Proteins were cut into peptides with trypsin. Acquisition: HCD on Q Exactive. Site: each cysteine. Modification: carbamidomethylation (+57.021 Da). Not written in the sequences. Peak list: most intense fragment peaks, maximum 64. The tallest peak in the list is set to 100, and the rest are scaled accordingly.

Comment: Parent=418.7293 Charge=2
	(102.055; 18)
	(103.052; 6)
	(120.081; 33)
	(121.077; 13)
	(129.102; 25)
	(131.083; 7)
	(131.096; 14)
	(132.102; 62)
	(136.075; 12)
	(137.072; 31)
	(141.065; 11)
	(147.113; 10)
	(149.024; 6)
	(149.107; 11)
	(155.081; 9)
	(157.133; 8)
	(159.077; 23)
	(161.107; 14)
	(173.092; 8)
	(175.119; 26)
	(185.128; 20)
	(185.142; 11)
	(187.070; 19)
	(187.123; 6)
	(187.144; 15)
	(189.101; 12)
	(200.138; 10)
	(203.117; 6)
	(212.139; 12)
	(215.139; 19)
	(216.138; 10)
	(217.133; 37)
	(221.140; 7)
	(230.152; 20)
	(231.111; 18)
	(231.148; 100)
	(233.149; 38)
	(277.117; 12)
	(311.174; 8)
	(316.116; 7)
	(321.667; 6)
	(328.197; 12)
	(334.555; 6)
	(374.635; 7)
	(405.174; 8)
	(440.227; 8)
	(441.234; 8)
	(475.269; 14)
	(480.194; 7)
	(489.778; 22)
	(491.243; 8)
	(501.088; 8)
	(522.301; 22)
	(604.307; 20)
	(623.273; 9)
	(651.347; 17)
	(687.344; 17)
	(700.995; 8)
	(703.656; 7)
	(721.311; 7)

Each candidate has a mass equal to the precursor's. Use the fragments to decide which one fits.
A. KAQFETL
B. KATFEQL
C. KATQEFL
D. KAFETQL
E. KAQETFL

A
Looking at matched b and y ions, we get 6 for A, 2 for B, 2 for C, 2 for D and 3 for E.

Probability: 95%
Fragment annotation:
ion	m/z
y1	132.102
y2	233.149
b2	200.138
b3	328.197
b4	475.269
b5	604.307
y2-H2O	215.139
y4-H2O	491.243
b3-NH3	311.174
b6-H2O	687.344
internal-QFE	405.174
imm(E)	102.055
imm(F)	120.081